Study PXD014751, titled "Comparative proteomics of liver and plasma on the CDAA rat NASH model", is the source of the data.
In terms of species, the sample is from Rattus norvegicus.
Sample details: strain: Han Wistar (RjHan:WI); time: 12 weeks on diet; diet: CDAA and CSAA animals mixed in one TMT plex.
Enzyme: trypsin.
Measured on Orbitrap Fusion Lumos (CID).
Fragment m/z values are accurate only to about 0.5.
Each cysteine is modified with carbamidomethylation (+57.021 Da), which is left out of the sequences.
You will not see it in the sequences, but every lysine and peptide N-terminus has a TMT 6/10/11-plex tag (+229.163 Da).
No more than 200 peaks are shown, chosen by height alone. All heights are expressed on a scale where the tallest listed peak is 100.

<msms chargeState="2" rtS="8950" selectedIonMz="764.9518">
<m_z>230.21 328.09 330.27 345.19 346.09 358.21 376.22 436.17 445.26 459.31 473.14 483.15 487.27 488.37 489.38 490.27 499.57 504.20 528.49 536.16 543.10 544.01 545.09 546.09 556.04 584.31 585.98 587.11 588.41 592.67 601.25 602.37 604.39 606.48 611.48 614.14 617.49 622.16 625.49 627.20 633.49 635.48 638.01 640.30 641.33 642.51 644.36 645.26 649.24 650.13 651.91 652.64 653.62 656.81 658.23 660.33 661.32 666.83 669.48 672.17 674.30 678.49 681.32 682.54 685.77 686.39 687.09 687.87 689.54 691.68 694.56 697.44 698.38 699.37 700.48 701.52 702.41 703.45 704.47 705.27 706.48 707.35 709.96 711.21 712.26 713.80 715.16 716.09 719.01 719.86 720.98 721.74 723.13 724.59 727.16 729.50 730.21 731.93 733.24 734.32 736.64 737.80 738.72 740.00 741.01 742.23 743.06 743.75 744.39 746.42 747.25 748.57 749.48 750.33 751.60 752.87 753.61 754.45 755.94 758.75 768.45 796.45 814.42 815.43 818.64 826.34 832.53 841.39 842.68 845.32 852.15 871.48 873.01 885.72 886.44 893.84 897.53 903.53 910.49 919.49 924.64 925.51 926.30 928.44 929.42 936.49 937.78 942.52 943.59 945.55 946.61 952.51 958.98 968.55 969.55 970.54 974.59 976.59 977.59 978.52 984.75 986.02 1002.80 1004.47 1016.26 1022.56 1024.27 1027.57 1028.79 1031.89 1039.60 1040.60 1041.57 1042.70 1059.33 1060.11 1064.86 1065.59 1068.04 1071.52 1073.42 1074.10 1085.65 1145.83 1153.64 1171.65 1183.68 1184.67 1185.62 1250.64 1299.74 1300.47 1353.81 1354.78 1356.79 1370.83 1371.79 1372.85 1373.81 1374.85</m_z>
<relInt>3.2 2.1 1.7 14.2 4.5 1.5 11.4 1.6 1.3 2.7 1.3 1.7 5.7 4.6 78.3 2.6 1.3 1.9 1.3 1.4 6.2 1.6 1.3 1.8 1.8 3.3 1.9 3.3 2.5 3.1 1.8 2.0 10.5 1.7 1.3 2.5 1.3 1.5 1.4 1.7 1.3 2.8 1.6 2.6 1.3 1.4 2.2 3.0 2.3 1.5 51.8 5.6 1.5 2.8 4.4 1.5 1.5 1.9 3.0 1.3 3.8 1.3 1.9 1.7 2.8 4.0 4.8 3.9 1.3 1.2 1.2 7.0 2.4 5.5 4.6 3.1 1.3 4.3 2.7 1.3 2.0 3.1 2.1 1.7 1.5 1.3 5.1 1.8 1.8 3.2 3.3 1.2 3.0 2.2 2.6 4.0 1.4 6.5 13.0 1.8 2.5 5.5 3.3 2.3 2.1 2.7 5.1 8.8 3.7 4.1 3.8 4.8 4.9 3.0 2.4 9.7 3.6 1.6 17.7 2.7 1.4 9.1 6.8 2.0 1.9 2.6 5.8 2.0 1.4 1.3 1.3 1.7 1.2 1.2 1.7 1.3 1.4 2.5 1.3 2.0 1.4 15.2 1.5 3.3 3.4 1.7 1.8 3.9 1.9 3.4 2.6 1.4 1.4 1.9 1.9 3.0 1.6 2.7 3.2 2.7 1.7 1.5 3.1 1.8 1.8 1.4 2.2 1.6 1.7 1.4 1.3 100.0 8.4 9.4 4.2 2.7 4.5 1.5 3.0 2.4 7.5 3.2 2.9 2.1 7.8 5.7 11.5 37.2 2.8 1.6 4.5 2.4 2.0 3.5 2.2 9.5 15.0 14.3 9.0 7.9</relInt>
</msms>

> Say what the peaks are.
- y1, 376.22
- y2, 489.38
- y3, 604.39
- y4, 703.45
- y5, 832.53
- y6, 945.55
- y7, 1042.70
- y8, 1171.65
- b3, 487.27
- b4, 584.31
- b5, 697.44
- b7, 925.51
- b8, 1040.60
- a3, 459.31
- prec-H2O++, 755.94
- y2 isotope, 490.27
- b5 isotope, 698.38
- y6 isotope, 946.61
- b8 isotope, 1041.57

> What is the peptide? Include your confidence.
GAEPLEVDLK [99%]

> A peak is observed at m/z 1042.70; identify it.
Identity of m/z 1042.70: y7 - the last 7 residues (PLEVDLK), charge 1+.

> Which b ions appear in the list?
b3, b4, b5, b7 and b8.

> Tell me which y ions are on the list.
y1, y2, y3, y4, y5, y6, y7 and y8.

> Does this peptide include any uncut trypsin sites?
None were missed.